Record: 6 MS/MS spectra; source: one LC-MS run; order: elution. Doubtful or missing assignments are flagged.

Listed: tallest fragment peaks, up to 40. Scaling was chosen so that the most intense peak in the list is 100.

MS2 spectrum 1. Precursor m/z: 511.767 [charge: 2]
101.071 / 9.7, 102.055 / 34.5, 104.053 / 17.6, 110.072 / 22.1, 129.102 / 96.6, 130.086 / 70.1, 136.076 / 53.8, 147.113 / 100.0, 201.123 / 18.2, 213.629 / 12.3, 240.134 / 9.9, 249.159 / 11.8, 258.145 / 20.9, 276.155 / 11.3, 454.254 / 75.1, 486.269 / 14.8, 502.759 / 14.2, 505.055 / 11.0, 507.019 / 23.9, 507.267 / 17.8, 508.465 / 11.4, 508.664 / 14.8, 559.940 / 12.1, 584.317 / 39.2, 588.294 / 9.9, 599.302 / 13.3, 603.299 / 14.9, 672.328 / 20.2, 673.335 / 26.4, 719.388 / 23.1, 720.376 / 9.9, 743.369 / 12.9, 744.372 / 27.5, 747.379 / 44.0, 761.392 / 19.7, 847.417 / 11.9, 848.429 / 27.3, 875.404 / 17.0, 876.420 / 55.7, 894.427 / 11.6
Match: DIRAQYEK
Reliability: 0.98
Modified residues: none
Calculated monoisotopic mass: 1021.5193 Da
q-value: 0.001
Organism: Mus musculus
Measured neutral mass: 1021.519 Da
Order not fixed by the main ion series: I2-Q5
Identified fragments:
101.071 / 9.7 (Q immonium), 102.055 / 34.5 (E immonium), 104.053 / 17.6 (?), 110.072 / 22.1 (?), 129.102 / 96.6 (y1-H2O), 130.086 / 70.1 (y1-NH3), 136.076 / 53.8 (Y immonium), 147.113 / 100.0 (y1), 201.123 / 18.2 (a2), 213.629 / 12.3 (?), 240.134 / 9.9 (?), 249.159 / 11.8 (?), 258.145 / 20.9 (y2-H2O), 276.155 / 11.3 (y2), 454.254 / 75.1 (y7²⁺), 486.269 / 14.8 (?), 502.759 / 14.2 (p-H2O²⁺), 505.055 / 11.0 (?), 507.019 / 23.9 (?), 507.267 / 17.8 (?), 508.465 / 11.4 (?), 508.664 / 14.8 (?), 559.940 / 12.1 (?), 584.317 / 39.2 (b5), 588.294 / 9.9 (?), 599.302 / 13.3 (?), 603.299 / 14.9 (?), 672.328 / 20.2 (?), 673.335 / 26.4 (?), 719.388 / 23.1 (a6), 720.376 / 9.9 (?), 743.369 / 12.9 (?), 744.372 / 27.5 (?), 747.379 / 44.0 (b6), 761.392 / 19.7 (?), 847.417 / 11.9 (?), 848.429 / 27.3 (a7), 875.404 / 17.0 (?), 876.420 / 55.7 (b7), 894.427 / 11.6 (?)

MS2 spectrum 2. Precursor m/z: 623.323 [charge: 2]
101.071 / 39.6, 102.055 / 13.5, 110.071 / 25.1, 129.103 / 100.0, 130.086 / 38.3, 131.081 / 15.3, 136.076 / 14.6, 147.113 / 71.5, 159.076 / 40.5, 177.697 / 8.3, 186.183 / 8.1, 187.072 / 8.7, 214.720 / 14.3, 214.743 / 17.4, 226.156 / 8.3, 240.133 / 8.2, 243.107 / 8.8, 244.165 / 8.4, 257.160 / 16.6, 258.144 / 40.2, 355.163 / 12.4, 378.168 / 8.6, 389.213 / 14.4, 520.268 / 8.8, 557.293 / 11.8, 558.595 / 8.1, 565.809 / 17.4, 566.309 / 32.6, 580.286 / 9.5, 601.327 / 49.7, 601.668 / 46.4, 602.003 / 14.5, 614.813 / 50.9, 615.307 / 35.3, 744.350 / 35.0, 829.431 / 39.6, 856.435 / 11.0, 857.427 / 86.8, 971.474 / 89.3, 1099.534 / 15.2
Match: DAQMRAAINQK
Reliability: 0.99
Modified residues: none
Calculated monoisotopic mass: 1244.6296 Da
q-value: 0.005
Organism: Mus musculus
Measured neutral mass: 1244.631 Da
Order not fixed by the main ion series: Q3-A7
Identified fragments:
101.071 / 39.6 (Q immonium), 102.055 / 13.5 (?), 110.071 / 25.1 (?), 129.103 / 100.0 (y1-H2O), 130.086 / 38.3 (y1-NH3), 131.081 / 15.3 (?), 136.076 / 14.6 (?), 147.113 / 71.5 (y1), 159.076 / 40.5 (a2), 177.697 / 8.3 (?), 186.183 / 8.1 (?), 187.072 / 8.7 (b2), 214.720 / 14.3 (?), 214.743 / 17.4 (?), 226.156 / 8.3 (?), 240.133 / 8.2 (?), 243.107 / 8.8 (int NQ), 244.165 / 8.4 (?), 257.160 / 16.6 (y2-H2O), 258.144 / 40.2 (y2-NH3), 355.163 / 12.4 (?), 378.168 / 8.6 (?), 389.213 / 14.4 (y3), 520.268 / 8.8 (?), 557.293 / 11.8 (y10-NH3²⁺), 558.595 / 8.1 (?), 565.809 / 17.4 (y10²⁺), 566.309 / 32.6 (?), 580.286 / 9.5 (?), 601.327 / 49.7 (?), 601.668 / 46.4 (?), 602.003 / 14.5 (?), 614.813 / 50.9 (p-NH3²⁺), 615.307 / 35.3 (?), 744.350 / 35.0 (b7), 829.431 / 39.6 (a8), 856.435 / 11.0 (?), 857.427 / 86.8 (b8), 971.474 / 89.3 (b9), 1099.534 / 15.2 (b10)

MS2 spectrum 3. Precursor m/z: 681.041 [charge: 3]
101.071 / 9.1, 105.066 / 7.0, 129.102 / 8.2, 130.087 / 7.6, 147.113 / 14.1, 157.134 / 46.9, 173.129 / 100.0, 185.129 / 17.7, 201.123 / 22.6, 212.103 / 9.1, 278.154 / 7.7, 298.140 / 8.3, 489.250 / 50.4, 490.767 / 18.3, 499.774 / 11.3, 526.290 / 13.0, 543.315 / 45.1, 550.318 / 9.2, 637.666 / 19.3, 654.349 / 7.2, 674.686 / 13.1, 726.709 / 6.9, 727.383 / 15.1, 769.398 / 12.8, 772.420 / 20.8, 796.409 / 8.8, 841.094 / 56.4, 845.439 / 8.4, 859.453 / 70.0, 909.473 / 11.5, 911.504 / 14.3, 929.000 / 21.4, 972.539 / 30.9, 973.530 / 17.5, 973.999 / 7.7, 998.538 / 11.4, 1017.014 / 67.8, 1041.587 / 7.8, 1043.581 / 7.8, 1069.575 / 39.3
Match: AIGQRLSGQSAISTQPEAVK
Reliability: 0.90
Modified residues: none
Calculated monoisotopic mass: 2040.0964 Da
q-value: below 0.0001
Organism: Mus musculus
Measured neutral mass: 2040.101 Da
Order not fixed by the main ion series: A1-I2, G3-Q9, T14-Q15, P16-V19
Identified fragments:
101.071 / 9.1 (Q immonium), 105.066 / 7.0 (?), 129.102 / 8.2 (y1-H2O), 130.087 / 7.6 (y1-NH3), 147.113 / 14.1 (y1), 157.134 / 46.9 (a2), 173.129 / 100.0 (int LS-CO), 185.129 / 17.7 (b2), 201.123 / 22.6 (int LS), 212.103 / 9.1 (?), 278.154 / 7.7 (?), 298.140 / 8.3 (int PEA), 489.250 / 50.4 (?), 490.767 / 18.3 (b10-H2O²⁺), 499.774 / 11.3 (b10²⁺), 526.290 / 13.0 (y5-NH3), 543.315 / 45.1 (y5), 550.318 / 9.2 (?), 637.666 / 19.3 (?), 654.349 / 7.2 (y6-NH3), 674.686 / 13.1 (?), 726.709 / 6.9 (?), 727.383 / 15.1 (?), 769.398 / 12.8 (?), 772.420 / 20.8 (y7), 796.409 / 8.8 (?), 841.094 / 56.4 (?), 845.439 / 8.4 (?), 859.453 / 70.0 (y8), 909.473 / 11.5 (?), 911.504 / 14.3 (b9), 929.000 / 21.4 (y18²⁺), 972.539 / 30.9 (y9), 973.530 / 17.5 (?), 973.999 / 7.7 (?), 998.538 / 11.4 (b10), 1017.014 / 67.8 (?), 1041.587 / 7.8 (a11), 1043.581 / 7.8 (y10), 1069.575 / 39.3 (b11)

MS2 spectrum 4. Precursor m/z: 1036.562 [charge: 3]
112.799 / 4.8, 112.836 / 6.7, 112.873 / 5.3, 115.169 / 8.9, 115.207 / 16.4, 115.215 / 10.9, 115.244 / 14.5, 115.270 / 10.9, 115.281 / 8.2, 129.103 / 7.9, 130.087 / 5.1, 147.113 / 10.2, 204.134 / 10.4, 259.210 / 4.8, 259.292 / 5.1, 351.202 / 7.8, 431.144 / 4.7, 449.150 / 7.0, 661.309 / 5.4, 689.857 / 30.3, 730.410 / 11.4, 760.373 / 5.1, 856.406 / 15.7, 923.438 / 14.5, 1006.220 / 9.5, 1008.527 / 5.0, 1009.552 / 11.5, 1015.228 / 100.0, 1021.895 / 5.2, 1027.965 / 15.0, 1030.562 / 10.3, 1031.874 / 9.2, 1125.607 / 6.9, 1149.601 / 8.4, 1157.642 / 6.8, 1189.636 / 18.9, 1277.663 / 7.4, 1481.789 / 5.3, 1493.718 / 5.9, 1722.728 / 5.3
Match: M(ox)NQLLSRTPALSPQRPLTTQQPQSGTLK
Reliability: 0.60
Runners-up: none of these 0.40
Measured neutral mass: 3106.664 Da
Identified fragments:
112.799 / 4.8 (?), 112.836 / 6.7 (?), 112.873 / 5.3 (?), 115.169 / 8.9 (?), 115.207 / 16.4 (?), 115.215 / 10.9 (?), 115.244 / 14.5 (?), 115.270 / 10.9 (?), 115.281 / 8.2 (?), 129.103 / 7.9 (y1-H2O), 130.087 / 5.1 (y1-NH3), 147.113 / 10.2 (y1), 204.134 / 10.4 (?), 259.210 / 4.8 (?), 259.292 / 5.1 (?), 351.202 / 7.8 (?), 431.144 / 4.7 (?), 449.150 / 7.0 (?), 661.309 / 5.4 (?), 689.857 / 30.3 (?), 730.410 / 11.4 (y7), 760.373 / 5.1 (?), 856.406 / 15.7 (?), 923.438 / 14.5 (?), 1006.220 / 9.5 (?), 1008.527 / 5.0 (?), 1009.552 / 11.5 (?), 1015.228 / 100.0 (p-CH4SO³⁺), 1021.895 / 5.2 (?), 1027.965 / 15.0 (?), 1030.562 / 10.3 (p-H2O³⁺), 1031.874 / 9.2 (?), 1125.607 / 6.9 (b20²⁺), 1149.601 / 8.4 (?), 1157.642 / 6.8 (?), 1189.636 / 18.9 (b21²⁺), 1277.663 / 7.4 (?), 1481.789 / 5.3 (?), 1493.718 / 5.9 (?), 1722.728 / 5.3 (?)

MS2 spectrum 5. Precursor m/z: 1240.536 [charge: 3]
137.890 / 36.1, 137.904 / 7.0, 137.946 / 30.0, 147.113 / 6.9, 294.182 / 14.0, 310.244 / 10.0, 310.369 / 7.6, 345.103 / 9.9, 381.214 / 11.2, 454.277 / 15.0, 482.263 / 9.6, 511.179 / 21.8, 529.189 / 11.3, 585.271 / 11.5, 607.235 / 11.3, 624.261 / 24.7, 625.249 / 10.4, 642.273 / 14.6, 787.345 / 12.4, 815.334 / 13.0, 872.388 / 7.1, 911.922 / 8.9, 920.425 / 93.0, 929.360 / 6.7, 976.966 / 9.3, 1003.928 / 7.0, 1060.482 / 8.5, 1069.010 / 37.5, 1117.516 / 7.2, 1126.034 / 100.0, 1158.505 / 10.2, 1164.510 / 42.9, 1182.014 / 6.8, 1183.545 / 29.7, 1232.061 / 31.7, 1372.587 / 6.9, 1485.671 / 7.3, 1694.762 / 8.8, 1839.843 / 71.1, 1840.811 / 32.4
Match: (ac)-ADPRQEFDTMEDHAGDYTLLQDQEGDMDHGLK
Reliability: 0.60
Runners-up: none of these 0.40
Measured neutral mass: 3718.586 Da
Identified fragments:
137.890 / 36.1 (?), 137.904 / 7.0 (?), 137.946 / 30.0 (?), 147.113 / 6.9 (y1), 294.182 / 14.0 (?), 310.244 / 10.0 (?), 310.369 / 7.6 (?), 345.103 / 9.9 (?), 381.214 / 11.2 (?), 454.277 / 15.0 (y4), 482.263 / 9.6 (?), 511.179 / 21.8 (?), 529.189 / 11.3 (?), 585.271 / 11.5 (?), 607.235 / 11.3 (?), 624.261 / 24.7 (?), 625.249 / 10.4 (?), 642.273 / 14.6 (?), 787.345 / 12.4 (?), 815.334 / 13.0 (?), 872.388 / 7.1 (y8), 911.922 / 8.9 (?), 920.425 / 93.0 (?), 929.360 / 6.7 (b16²⁺), 976.966 / 9.3 (?), 1003.928 / 7.0 (?), 1060.482 / 8.5 (?), 1069.010 / 37.5 (?), 1117.516 / 7.2 (?), 1126.034 / 100.0 (?), 1158.505 / 10.2 (?), 1164.510 / 42.9 (y30³⁺), 1182.014 / 6.8 (?), 1183.545 / 29.7 (?), 1232.061 / 31.7 (?), 1372.587 / 6.9 (y12), 1485.671 / 7.3 (y13), 1694.762 / 8.8 (?), 1839.843 / 71.1 (?), 1840.811 / 32.4 (?)
Apparently also in the isolation window: DDNPSLPPFERPEAEAMCTSFK/2 at m/z 1241.06, with y2 (294.182), b3 (345.103), y3 (381.214), y4 (482.263), b5 (529.189), y5 (585.271), b6 (642.273), y7 (787.345), b15 (1694.762), y16 (1839.843)

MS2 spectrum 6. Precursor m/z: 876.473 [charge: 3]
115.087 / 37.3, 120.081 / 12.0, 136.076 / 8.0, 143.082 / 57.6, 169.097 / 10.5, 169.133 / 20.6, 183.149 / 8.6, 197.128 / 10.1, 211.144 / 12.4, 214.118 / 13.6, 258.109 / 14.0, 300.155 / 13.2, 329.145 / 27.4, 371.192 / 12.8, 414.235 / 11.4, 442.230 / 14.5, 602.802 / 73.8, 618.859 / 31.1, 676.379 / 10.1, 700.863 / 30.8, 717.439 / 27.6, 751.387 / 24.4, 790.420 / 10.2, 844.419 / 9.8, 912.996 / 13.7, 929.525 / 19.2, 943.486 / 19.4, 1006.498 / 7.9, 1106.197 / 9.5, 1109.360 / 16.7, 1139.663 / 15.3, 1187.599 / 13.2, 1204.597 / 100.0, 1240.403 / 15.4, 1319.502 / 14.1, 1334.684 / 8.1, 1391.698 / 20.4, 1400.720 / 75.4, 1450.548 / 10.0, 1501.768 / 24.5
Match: VSVTARDDVPFFGPPLPDPAVFRK
Reliability: 0.90
Modified residues: none
Calculated monoisotopic mass: 2626.3908 Da
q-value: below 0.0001
Organism: Mus musculus
Measured neutral mass: 2626.397 Da
Order not fixed by the main ion series: V1-D8, P10-F11, P15-L16, P17-D18, P19-K24
Identified fragments:
115.087 / 37.3 (?), 120.081 / 12.0 (F immonium), 136.076 / 8.0 (?), 143.082 / 57.6 (?), 169.097 / 10.5 (b2-H2O), 169.133 / 20.6 (?), 183.149 / 8.6 (?), 197.128 / 10.1 (?), 211.144 / 12.4 (?), 214.118 / 13.6 (?), 258.109 / 14.0 (?), 300.155 / 13.2 (?), 329.145 / 27.4 (?), 371.192 / 12.8 (?), 414.235 / 11.4 (?), 442.230 / 14.5 (?), 602.802 / 73.8 (?), 618.859 / 31.1 (y11²⁺), 676.379 / 10.1 (?), 700.863 / 30.8 (?), 717.439 / 27.6 (y6), 751.387 / 24.4 (?), 790.420 / 10.2 (?), 844.419 / 9.8 (b8), 912.996 / 13.7 (?), 929.525 / 19.2 (y8), 943.486 / 19.4 (b9), 1006.498 / 7.9 (?), 1106.197 / 9.5 (?), 1109.360 / 16.7 (?), 1139.663 / 15.3 (y10), 1187.599 / 13.2 (b11), 1204.597 / 100.0 (?), 1240.403 / 15.4 (?), 1319.502 / 14.1 (?), 1334.684 / 8.1 (b12), 1391.698 / 20.4 (b13), 1400.720 / 75.4 (?), 1450.548 / 10.0 (?), 1501.768 / 24.5 (?)
Apparently also in the isolation window: AAADLMTYCDAHACEDPLITPVPTSENPFREK/4 at m/z 877.16, with b2 (143.082), b3 (214.118), b4 (329.145), b5 (442.230), y5 (676.379), y6 (790.420), y8 (1006.498), y10 (1204.597), y12 (1400.720), y13 (1501.768)

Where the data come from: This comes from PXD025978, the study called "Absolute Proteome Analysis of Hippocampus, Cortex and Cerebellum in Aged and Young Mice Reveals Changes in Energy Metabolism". Sample species: Mus musculus. The proteins were cleaved with trypsin. Recorded with HCD fragmentation (instrument: Q Exactive HF).